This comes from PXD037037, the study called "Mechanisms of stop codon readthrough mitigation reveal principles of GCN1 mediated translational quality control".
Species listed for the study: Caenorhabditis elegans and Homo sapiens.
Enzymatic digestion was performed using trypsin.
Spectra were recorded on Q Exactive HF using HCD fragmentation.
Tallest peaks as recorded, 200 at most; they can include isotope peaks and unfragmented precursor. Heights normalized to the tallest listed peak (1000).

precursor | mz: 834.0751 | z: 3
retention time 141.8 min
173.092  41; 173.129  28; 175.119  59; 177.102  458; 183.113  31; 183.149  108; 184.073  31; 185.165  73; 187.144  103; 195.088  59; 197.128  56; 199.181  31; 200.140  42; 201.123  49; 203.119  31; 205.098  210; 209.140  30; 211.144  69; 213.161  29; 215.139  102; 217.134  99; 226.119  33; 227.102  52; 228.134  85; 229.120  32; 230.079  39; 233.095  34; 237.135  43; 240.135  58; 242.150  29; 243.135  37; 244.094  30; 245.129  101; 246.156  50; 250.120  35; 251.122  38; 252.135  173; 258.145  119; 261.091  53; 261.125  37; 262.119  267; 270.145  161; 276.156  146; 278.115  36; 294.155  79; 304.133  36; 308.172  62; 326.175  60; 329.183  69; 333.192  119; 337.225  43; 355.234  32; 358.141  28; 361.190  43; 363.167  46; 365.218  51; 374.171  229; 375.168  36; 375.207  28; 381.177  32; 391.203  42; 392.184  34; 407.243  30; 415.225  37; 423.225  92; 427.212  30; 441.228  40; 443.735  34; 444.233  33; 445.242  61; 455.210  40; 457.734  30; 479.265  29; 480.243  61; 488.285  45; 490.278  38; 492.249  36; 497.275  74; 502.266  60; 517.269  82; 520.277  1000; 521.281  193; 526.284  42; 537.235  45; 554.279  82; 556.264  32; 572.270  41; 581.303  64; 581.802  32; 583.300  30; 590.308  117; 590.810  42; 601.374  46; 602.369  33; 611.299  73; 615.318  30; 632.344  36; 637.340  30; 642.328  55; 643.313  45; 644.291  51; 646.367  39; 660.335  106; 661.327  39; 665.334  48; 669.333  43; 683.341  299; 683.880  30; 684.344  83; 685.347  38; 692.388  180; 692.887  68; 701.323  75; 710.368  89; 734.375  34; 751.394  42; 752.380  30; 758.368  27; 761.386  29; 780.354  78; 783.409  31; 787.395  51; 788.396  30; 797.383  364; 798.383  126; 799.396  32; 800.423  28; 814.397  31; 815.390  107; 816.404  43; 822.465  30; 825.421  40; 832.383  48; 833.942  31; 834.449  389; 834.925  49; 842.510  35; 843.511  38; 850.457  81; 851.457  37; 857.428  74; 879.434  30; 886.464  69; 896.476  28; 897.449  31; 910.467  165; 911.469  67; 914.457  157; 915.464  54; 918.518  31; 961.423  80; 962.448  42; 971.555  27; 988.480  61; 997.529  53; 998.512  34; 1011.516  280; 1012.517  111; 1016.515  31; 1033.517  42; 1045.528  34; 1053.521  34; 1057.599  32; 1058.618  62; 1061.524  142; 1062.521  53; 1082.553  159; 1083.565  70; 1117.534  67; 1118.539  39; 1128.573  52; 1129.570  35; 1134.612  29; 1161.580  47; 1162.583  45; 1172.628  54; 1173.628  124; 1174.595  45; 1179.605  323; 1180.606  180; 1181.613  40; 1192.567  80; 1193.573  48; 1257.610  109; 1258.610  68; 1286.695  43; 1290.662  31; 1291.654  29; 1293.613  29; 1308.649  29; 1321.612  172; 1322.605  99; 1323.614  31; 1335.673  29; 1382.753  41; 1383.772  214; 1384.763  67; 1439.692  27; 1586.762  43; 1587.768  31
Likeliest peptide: GFGVM[Oxidation]LGHVFMEPATINYPFEK - 99%
Mods: oxidation on M5; Formula: C117H170N26O31S2; Theoretical neutral mass: 2499.1967 Da; Precursor error: +2.7 ppm; Bond coverage: 16 of 21; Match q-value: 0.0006; Source protein: Probable NADH dehydrogenase [ubiquinone] iron-sulfur protein 8, mitochondrial (ndus-8, Q22619); Organism: Caenorhabditis elegans; Neutral mass: 2499.203 Da
Assignments:
y2: 276.156
y3: 423.225
y4: 520.277
y5: 683.341
y6: 797.383
y7: 910.467
y8: 1011.516
y9: 1082.553
y10: 1179.605
y10(2+): 590.308
y11: 1308.649
y12: 1439.692
y13: 1586.762
b2: 205.098
b3: 262.119
b4: 361.190
b8: 815.390
b9: 914.457
b9(2+): 457.734
b10: 1061.524
b11: 1192.567
b12: 1321.612
y2-18: 258.145
y4-18: 502.266
y5-18: 665.334
y6-17: 780.354
y10-18(2+): 581.303
y17-17(2+): 988.480
b8-64: 751.394
b9-64: 850.457
b10-64: 997.529
b11-64: 1128.573
b12-64: 1257.610
a2: 177.102
a4: 333.192
a8: 787.395
a9: 886.464
a12: 1293.613
int. AT: 173.092
int. TI-28: 187.144
int. GH: 195.088
int. TI-18: 197.128
int. IN-28: 200.140
int. HV-28: 209.140
int. TI: 215.139
int. PF-28: 217.134
int. EP: 227.102
int. IN: 228.134
int. ME-28: 233.095
int. HV: 237.135
int. PF: 245.129
int. NY-28: 250.120
int. PAT-18: 252.135
int. ME: 261.091
int. M[Oxidation]L: 261.125
int. PAT: 270.145
int. NY: 278.115
int. GHV: 294.155
int. GVM[Oxidation]: 304.133
int. LGH: 308.172
int. TIN: 329.183
int. MEP: 358.141
int. PFE: 374.171
int. NYP: 375.168
int. LGHV: 407.243
int. GHVF: 441.228
int. M[Oxidation]LGH: 455.210
int. TINY: 492.249
int. PATIN: 497.275
int. YPFE: 537.235
int. PATINY: 660.335
y4 M+1: 521.281
y10-18(2+) M+1: 581.802
y10(2+) M+1: 590.810
y5 M+1: 684.344
y5 M+2: 685.347
a8 M+1: 788.396
y6 M+1: 798.383
b9-64 M+1: 851.457
y7 M+1: 911.469
b9 M+1: 915.464
y8 M+1: 1012.517
b10 M+1: 1062.521
y9 M+1: 1083.565
b11-64 M+1: 1129.570
y10 M+1: 1180.606
y10 M+2: 1181.613
b11 M+1: 1193.573
b12-64 M+1: 1258.610
b12 M+1: 1322.605
b12 M+2: 1323.614
y13 M+1: 1587.768